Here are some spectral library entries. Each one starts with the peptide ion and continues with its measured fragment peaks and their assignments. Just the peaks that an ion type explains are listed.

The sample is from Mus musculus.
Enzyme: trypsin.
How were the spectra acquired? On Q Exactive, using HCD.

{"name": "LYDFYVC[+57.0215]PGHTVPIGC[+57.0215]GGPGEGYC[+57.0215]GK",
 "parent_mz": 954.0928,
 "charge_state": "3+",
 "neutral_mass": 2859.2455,
 "peak_mz": [1507.676,1408.598,1292.570,1198.461,1162.019,1161.513,1079.974,1030.443,1021.939,981.406,950.422,924.383,867.363,704.804,584.251,539.252,492.260,426.168,392.182,364.166,311.140,279.099,277.155,263.102,249.160,204.135],
 "abundance": [6,100,22,45,17,8,5,23,7,20,27,8,31,23,19,7,10,17,55,18,6,5,18,6,49,6],
 "ion": ["y15","y14","y24^2","y12","y22^2 iso1","y22^2","y21^2","y20^2","y20-NH3^2","y10","y19^2","y9","y8","y14^2","y5","b4","int(PGHTV)","int(YDF)","b3","y3","int(FY)","int(YD)","b2","int(DF)","a2","y2"]}
P(correct): 99%

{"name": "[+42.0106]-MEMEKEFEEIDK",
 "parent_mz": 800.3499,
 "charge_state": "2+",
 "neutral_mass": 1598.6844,
 "peak_mz": [1426.648,1297.594,1166.555,1037.514,909.414,891.416,820.316,791.349,780.377,713.823,649.303,563.181,504.266,434.142,375.224,303.101,262.140,261.092,259.091,233.095,174.059,147.113,146.063,130.086,129.103,120.081],
 "abundance": [20,20,51,60,70,14,17,11,47,19,18,9,47,14,18,100,100,20,10,10,68,65,33,42,58,10],
 "ion": ["y11","y10","y9","y8","y7","y7-H2O","b6","precursor-H2O^2","y6","y11^2","y10^2","b4","y4","b3","y3","b2","y2","int(EM)","int(EE)","int(EM-CO)","b1","y1","a1","y1-NH3","y1-H2O","imm. F"]}
P(correct): 99%

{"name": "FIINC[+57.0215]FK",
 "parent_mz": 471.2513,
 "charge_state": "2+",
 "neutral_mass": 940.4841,
 "peak_mz": [794.424,681.340,568.255,454.212,388.166,294.182,277.156,276.171,261.160,233.165,147.113,133.043,130.087,129.103,120.081,86.097,84.082],
 "abundance": [4,23,9,7,6,40,5,4,6,38,13,2,5,15,79,100,8],
 "ion": ["y6","y5","y4","y3","int(INC[+57.0215])","y2","y2-NH3","y2-H2O","b2","a2","y1","imm. C(cam)","y1-NH3","y1-H2O","imm. F","imm. L/I","imm. K-NH3"]}
P(correct): 99%

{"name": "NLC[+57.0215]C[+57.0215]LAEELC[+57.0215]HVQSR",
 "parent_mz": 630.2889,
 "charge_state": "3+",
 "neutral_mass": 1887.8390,
 "peak_mz": [1228.573,1157.545,1028.492,899.447,831.361,786.368,751.354,671.330,626.334,614.796,579.276,514.745,489.280,450.232,434.152,393.684,390.208,388.164,262.151,228.134,200.140,175.119,133.043],
 "abundance": [50,50,49,22,45,58,45,39,47,18,21,17,38,19,20,12,38,13,11,37,100,24,41],
 "ion": ["y10","y9","y8","y7","y13^2","y6","y12^2","y11^2","y5","y10^2","y9^2","y8^2","y4","y7^2","int(LC[+57.0215]C[+57.0215])","y6^2","y3","b3","y2","b2","a2","y1","imm. C(cam)"]}
P(correct): 99%

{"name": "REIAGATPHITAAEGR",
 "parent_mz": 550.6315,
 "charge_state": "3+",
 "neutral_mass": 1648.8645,
 "peak_mz": [951.497,933.494,854.447,717.388,699.379,681.372,671.385,645.356,604.306,598.332,570.337,545.297,544.963,544.629,527.294,523.794,503.254,485.241,476.255,467.249,458.240,453.250,432.223,427.730,389.715,350.194,341.188,235.121,232.141,207.124,175.120],
 "abundance": [6,5,17,64,72,25,19,4,100,25,4,17,16,11,11,6,20,12,13,40,4,16,6,13,5,6,6,21,23,15,23],
 "ion": ["y9","b9","y8","y7","b7","b7-H2O","a7","b13^2","y6","b6","a6","precursor-NH3^3 iso1","precursor-NH3^3","precursor-H2O^3","b5","b10^2","y5","y5-H2O","y9^2","b9^2","b9-H2O^2","b4-NH3","y4","y8^2","b8-H2O^2","b7^2","b7-H2O^2","int(PH)","y2","int(PH-CO)","y1"]}
P(correct): 99%

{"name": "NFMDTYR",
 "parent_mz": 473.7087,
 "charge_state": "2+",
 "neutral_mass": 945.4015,
 "peak_mz": [685.297,667.288,554.257,536.246,439.230,338.182,321.156,262.119,245.092,234.124,175.119,136.076,120.081,104.053,88.040,87.056,74.061],
 "abundance": [79,3,58,3,33,8,3,19,7,100,34,14,83,15,38,10,13],
 "ion": ["y5","y5-H2O","y4","y4-H2O","y3","y2","y2-NH3","b2","b2-NH3","a2","y1","imm. Y","imm. F","imm. M","imm. D","a1","imm. T"]}
P(correct): 99%